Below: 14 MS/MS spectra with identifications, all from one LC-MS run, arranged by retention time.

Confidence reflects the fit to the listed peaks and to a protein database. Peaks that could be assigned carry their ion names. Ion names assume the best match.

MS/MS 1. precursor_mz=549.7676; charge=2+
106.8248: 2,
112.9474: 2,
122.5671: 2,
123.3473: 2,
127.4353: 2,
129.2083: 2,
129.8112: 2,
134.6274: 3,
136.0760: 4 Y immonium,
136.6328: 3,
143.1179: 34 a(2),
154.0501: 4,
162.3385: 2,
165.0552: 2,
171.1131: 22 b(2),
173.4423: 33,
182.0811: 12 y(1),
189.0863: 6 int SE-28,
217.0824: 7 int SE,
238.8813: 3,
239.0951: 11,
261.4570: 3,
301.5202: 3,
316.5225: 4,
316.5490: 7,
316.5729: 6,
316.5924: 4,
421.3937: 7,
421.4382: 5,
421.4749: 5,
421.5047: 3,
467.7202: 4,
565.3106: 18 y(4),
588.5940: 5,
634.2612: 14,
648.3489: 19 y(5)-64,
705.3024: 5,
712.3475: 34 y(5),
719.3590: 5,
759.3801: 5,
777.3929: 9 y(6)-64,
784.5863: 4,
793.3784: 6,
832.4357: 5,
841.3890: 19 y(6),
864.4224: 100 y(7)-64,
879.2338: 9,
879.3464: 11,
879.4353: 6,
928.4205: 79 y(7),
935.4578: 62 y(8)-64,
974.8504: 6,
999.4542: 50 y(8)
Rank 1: VASEM[Oxidation]NRIY
Conf.: secure, 99%
Protein match: Triacylglycerol hydrolase DDHD2 (DDHD2, O94830)
Taxon: Homo sapiens

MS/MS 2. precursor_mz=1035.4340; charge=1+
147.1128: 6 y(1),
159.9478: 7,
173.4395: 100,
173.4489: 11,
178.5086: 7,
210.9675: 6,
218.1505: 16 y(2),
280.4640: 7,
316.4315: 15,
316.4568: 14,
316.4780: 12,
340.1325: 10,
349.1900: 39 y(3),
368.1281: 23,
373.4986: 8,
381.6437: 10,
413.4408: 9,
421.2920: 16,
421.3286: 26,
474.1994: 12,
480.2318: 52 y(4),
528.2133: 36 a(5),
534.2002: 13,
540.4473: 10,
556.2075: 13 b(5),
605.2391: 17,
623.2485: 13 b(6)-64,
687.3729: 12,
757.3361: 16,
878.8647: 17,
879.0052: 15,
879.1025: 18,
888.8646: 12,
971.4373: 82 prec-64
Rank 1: STM[Oxidation]GYMMAK
Conf.: secure, 99%

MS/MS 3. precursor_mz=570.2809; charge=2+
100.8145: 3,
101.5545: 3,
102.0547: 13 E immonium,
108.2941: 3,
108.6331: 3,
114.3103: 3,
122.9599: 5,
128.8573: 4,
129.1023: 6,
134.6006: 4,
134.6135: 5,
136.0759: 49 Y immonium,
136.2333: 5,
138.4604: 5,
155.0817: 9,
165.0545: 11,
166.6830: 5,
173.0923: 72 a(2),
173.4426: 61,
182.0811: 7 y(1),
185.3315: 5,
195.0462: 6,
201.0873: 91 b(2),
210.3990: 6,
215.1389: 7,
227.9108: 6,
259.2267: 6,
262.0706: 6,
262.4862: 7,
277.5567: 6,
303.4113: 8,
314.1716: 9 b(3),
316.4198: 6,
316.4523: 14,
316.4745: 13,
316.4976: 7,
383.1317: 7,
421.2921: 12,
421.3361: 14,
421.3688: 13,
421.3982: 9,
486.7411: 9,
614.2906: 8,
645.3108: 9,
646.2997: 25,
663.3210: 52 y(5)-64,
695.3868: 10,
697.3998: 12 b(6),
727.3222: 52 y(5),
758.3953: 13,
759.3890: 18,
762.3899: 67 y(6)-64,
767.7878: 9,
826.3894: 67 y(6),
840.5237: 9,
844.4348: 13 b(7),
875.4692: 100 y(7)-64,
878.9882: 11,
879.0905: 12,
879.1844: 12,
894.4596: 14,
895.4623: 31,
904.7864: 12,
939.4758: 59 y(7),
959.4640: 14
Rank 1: AEIVRQM[Oxidation]NY
Conf.: secure, 99%

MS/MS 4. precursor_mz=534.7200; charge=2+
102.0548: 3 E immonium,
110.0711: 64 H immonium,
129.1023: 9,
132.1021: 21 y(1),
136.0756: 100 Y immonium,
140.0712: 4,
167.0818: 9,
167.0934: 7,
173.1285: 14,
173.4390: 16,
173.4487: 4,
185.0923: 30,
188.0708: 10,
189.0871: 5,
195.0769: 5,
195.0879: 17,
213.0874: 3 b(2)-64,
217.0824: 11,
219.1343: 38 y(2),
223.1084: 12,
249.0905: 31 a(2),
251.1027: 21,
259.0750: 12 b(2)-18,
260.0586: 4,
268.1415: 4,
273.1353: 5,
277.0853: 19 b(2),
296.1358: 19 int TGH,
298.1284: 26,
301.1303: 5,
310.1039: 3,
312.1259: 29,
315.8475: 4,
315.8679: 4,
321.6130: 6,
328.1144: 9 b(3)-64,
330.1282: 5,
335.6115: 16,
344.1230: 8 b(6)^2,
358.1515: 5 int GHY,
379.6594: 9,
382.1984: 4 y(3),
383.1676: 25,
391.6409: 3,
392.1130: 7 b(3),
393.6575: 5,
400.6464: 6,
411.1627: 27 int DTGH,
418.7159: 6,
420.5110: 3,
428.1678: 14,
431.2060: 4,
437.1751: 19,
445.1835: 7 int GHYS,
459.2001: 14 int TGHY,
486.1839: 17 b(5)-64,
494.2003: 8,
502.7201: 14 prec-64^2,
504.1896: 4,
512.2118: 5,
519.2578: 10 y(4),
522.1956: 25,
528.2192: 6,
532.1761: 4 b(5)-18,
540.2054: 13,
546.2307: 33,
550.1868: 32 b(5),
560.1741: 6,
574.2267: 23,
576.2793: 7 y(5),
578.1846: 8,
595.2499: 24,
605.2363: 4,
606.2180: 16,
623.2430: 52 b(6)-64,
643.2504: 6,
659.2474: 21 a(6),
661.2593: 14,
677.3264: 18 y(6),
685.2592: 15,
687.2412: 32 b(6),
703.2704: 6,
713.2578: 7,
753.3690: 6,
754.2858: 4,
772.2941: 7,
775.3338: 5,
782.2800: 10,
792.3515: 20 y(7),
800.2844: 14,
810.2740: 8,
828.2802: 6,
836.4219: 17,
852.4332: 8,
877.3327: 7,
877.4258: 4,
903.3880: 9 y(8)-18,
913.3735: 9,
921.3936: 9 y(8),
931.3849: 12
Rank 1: M[Oxidation]EDTGHYSI
Conf.: secure, 99%
Protein match: DDB1- and CUL4-associated factor 8 (DCAF8, Q5TAQ9)
Taxon: Homo sapiens

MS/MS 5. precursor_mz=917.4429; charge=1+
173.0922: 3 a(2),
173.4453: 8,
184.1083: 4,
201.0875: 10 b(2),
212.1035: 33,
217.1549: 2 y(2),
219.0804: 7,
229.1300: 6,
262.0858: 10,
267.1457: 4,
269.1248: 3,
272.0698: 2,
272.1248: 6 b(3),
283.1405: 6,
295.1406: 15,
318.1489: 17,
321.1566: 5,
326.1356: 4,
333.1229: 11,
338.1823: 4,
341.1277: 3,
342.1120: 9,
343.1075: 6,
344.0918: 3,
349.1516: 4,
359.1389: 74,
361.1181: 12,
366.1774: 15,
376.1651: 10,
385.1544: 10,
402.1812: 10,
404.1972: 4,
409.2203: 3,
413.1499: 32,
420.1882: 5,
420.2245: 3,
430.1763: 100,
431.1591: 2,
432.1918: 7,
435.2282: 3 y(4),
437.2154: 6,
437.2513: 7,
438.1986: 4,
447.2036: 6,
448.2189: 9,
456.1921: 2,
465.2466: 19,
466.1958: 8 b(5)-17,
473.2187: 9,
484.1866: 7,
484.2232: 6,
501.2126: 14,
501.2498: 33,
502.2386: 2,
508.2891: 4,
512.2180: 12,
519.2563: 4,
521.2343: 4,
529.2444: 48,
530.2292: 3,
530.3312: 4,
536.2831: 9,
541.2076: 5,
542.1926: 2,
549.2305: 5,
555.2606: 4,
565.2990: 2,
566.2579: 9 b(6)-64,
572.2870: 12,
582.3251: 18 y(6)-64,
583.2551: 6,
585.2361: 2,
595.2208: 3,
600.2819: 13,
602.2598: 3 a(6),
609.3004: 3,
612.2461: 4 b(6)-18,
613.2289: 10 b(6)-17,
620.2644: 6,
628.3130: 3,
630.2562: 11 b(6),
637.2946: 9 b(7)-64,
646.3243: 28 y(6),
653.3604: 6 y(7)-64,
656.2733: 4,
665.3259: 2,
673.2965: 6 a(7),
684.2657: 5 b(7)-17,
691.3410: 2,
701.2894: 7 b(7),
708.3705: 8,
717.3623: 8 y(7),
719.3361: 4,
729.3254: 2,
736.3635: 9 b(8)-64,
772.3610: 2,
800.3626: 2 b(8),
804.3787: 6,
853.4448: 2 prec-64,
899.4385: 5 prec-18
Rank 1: AEAPNM[Oxidation]AVV
Conf.: probable, 90%
Protein match: G/T mismatch-specific thymine DNA glycosylase (TDG, Q13569)
Taxon: Homo sapiens

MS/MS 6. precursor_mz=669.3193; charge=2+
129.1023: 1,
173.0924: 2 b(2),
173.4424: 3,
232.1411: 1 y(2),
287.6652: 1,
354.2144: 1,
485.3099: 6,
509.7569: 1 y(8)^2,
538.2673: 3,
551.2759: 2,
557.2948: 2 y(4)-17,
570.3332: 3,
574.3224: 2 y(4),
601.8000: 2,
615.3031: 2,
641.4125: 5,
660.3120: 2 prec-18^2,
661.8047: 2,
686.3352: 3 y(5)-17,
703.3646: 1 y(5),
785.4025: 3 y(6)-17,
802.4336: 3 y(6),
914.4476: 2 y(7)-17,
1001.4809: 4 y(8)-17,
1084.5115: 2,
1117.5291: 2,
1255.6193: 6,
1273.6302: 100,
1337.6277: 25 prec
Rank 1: ATM[Oxidation]SEVEWRGR
Conf.: probable, 90%
Protein match: Signal recognition particle subunit SRP68 (SRP68, Q9UHB9)
Taxon: Homo sapiens

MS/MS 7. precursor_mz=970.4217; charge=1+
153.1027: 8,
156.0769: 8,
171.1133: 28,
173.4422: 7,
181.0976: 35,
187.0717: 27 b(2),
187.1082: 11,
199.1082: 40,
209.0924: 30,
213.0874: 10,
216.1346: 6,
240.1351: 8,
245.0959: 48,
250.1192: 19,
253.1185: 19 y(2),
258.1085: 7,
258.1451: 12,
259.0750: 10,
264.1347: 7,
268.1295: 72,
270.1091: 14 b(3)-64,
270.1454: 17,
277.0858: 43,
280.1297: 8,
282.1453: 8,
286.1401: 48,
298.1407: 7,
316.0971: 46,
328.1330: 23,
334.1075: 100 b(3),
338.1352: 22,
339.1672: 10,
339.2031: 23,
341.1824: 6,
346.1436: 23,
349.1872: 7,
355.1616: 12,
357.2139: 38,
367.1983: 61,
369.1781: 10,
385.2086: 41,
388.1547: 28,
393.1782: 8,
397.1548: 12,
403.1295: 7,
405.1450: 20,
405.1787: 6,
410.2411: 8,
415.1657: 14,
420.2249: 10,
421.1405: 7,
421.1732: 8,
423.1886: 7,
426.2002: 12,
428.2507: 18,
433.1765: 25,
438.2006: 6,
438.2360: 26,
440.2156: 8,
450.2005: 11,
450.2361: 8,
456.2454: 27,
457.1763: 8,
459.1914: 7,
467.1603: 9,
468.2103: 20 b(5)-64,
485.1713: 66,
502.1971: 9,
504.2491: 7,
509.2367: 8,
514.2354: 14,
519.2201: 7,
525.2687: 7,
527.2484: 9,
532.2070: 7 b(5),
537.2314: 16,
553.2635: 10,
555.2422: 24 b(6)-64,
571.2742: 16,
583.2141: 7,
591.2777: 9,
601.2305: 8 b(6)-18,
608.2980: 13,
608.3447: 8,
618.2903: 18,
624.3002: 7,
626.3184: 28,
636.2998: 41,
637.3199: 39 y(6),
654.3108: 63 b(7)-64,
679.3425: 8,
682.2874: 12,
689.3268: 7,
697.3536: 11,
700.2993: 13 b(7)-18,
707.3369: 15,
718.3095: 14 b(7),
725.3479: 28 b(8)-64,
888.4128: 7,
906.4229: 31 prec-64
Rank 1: GEM[Oxidation]PTSVAY
Conf.: probable, 90%

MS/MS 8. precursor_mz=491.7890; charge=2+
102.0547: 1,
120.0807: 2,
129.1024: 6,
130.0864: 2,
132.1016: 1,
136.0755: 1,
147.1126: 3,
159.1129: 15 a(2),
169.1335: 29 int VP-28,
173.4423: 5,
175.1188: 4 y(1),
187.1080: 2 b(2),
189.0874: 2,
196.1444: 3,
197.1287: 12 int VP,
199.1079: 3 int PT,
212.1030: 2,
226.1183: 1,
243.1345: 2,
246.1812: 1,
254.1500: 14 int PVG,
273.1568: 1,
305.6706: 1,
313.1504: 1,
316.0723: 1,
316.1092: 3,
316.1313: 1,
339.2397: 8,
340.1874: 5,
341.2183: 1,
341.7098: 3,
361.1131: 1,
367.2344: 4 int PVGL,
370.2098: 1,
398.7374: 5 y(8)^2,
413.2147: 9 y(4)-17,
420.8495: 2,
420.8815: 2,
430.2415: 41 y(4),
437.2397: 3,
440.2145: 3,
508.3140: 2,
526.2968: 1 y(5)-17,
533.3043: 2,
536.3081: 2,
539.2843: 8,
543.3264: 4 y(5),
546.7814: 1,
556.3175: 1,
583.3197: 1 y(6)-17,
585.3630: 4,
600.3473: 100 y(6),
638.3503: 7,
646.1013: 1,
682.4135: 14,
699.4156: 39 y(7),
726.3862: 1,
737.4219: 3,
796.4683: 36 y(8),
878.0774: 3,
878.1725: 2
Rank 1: SVPVGLPTGR
Conf.: secure, 99%
Protein match: Rho guanine nucleotide exchange factor 28 (ARHGEF28, Q8N1W1)
Taxon: Homo sapiens

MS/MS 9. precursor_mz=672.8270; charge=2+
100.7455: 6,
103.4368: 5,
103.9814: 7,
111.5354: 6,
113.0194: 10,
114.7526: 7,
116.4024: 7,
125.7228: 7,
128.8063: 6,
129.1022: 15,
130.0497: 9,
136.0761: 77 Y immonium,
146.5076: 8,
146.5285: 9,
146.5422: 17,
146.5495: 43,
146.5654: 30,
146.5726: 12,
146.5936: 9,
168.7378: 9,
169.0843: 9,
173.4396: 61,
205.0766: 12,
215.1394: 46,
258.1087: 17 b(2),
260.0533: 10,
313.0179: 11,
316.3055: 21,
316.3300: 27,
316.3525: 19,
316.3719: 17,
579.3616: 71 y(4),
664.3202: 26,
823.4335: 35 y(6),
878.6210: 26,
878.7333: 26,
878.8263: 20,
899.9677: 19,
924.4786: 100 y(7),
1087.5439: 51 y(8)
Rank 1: QEYTEDLRKY
Conf.: probable, 90%
Protein match: Golgi-resident adenosine 3',5'-bisphosphate 3'-phosphatase (BPNT2, Q9NX62)
Taxon: Homo sapiens

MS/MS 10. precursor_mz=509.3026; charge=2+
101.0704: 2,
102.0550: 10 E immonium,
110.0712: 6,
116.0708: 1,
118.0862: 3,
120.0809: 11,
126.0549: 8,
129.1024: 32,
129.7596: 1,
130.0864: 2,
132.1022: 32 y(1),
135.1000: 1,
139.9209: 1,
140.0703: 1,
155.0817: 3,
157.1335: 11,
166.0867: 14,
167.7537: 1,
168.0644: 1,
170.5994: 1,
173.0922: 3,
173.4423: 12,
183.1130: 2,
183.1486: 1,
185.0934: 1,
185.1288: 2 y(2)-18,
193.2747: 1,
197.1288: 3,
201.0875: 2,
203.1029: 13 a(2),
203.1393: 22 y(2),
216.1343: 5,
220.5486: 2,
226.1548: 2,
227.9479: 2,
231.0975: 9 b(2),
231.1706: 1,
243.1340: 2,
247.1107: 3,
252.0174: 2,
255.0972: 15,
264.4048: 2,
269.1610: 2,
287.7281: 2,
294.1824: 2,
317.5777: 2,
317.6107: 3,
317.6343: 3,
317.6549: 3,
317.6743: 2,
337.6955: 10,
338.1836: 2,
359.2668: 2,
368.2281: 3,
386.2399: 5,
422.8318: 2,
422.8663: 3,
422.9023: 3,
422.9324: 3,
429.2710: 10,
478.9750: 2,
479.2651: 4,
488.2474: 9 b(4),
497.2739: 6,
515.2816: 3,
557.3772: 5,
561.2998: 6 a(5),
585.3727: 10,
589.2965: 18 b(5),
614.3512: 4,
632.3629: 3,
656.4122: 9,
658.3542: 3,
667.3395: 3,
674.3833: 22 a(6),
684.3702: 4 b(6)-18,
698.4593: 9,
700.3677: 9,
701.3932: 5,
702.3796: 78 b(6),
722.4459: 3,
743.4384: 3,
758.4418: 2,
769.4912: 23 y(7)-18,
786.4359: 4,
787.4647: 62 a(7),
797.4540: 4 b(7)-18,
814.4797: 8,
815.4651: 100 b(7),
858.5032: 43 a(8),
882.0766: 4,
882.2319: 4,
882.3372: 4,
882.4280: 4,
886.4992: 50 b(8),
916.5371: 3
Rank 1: TETRTLLAI
Conf.: secure, 98%
Protein match: Angiomotin-like protein 2 (AMOTL2, Q9Y2J4)
Taxon: Homo sapiens

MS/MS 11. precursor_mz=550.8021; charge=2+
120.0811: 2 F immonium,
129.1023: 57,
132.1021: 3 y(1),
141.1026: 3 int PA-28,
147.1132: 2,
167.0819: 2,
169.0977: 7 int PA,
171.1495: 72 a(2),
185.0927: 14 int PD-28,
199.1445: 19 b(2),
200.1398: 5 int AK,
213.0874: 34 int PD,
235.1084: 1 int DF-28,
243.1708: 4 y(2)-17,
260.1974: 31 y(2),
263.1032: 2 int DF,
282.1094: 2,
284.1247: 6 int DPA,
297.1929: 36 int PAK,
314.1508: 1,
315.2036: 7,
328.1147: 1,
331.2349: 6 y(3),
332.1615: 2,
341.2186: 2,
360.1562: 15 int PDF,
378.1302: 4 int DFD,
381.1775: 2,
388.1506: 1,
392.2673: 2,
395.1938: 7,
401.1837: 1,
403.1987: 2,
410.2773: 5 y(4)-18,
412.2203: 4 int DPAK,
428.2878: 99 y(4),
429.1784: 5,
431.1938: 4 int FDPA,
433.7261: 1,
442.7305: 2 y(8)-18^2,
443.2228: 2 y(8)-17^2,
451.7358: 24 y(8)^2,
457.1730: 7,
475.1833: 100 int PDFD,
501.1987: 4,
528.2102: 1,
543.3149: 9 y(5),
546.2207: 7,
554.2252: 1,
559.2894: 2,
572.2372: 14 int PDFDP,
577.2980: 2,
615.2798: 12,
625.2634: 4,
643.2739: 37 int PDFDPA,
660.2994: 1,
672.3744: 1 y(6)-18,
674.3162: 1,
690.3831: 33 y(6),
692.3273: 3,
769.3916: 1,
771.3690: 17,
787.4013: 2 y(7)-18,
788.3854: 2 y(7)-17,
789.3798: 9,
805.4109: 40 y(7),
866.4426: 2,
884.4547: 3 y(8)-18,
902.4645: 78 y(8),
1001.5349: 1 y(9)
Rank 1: VVPDFDPAKL
Conf.: secure, 99%
Protein match: REST corepressor 1 (RCOR1, Q9UKL0)
Taxon: Homo sapiens

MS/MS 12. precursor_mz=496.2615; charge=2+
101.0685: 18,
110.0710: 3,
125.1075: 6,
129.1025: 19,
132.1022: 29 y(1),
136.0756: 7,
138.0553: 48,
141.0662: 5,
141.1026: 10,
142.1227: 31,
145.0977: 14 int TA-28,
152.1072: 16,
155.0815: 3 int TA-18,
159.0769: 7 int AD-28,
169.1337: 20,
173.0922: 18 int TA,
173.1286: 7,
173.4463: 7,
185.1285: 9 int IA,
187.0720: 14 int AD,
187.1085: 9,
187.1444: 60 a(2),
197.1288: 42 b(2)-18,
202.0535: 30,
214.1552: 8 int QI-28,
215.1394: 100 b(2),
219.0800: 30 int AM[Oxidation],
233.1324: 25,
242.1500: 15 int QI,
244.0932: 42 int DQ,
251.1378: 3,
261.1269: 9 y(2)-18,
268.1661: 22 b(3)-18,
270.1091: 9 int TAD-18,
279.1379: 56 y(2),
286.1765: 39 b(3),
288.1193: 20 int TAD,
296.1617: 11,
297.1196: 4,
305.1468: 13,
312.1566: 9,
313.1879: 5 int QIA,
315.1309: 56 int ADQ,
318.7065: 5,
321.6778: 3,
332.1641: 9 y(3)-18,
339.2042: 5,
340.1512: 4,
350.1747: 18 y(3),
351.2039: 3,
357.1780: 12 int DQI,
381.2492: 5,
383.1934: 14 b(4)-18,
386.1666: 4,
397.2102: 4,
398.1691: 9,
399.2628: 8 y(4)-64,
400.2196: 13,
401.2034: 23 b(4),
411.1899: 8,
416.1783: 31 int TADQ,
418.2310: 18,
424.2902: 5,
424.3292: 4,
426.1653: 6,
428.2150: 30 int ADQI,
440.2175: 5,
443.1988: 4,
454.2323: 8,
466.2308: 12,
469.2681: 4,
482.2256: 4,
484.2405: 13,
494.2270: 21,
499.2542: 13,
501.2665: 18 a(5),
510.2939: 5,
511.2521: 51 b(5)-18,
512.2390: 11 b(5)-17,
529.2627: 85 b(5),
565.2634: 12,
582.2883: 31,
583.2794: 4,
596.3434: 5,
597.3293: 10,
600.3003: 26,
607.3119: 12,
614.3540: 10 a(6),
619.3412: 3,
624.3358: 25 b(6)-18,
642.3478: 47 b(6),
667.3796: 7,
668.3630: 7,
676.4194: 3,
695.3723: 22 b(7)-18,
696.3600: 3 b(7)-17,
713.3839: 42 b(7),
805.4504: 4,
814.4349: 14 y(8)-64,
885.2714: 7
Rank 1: LTADQIAM[Oxidation]L
Conf.: secure, 99%

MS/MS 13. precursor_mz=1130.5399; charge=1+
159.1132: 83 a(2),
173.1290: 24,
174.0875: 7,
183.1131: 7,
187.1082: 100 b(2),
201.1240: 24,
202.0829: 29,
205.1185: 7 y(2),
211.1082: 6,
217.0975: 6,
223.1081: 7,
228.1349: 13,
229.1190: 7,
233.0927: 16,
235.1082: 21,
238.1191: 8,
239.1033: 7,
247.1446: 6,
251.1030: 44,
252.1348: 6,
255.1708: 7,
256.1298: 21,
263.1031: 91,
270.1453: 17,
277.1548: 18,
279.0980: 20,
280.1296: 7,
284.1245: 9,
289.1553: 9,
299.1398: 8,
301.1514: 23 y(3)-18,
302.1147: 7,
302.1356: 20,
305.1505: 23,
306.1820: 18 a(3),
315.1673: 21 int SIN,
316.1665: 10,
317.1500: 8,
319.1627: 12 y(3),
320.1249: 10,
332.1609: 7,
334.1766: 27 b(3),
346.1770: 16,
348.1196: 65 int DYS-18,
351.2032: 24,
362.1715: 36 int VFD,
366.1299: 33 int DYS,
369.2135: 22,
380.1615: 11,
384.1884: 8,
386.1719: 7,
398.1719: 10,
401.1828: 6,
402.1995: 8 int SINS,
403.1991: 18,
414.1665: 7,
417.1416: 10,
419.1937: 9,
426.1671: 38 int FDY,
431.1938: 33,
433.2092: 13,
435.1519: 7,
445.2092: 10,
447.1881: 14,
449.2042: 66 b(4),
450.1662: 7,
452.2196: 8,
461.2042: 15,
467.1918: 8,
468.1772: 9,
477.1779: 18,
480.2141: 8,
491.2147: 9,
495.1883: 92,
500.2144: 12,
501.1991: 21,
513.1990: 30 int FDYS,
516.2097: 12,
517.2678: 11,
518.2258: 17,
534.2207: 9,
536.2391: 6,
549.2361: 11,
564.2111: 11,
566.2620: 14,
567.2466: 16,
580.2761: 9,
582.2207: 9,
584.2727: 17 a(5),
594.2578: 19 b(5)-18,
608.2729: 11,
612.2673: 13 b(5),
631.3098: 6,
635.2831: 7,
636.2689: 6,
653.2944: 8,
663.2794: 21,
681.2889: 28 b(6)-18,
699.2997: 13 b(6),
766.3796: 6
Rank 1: SVFDYSINSV
Conf.: secure, 99%
Protein match: Nucleolar protein 11 (NOL11, Q9H8H0)
Taxon: Homo sapiens

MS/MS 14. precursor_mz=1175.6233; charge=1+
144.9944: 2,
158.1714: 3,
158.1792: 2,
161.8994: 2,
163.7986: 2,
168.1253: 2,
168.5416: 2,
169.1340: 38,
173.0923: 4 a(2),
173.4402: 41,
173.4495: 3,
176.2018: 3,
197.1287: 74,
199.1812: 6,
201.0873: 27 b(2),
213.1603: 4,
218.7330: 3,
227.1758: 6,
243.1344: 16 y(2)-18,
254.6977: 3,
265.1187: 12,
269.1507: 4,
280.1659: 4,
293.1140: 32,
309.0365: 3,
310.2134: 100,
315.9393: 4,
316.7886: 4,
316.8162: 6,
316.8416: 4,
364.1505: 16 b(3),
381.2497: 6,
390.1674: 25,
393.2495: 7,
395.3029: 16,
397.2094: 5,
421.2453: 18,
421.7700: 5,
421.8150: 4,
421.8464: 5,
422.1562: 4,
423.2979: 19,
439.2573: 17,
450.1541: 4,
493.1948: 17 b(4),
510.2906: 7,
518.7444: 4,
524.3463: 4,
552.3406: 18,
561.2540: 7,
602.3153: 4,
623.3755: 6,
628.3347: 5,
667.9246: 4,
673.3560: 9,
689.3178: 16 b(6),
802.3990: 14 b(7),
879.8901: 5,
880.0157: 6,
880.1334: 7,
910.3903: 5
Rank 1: AEYEPVLIEI
Conf.: probable, 90%
Protein match: Prosaposin (PSAP, P07602)
Taxon: Homo sapiens

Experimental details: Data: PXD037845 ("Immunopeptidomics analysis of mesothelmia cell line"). Biological source: Homo sapiens. These are peptides measured without any protease digest. The data come from Orbitrap Fusion.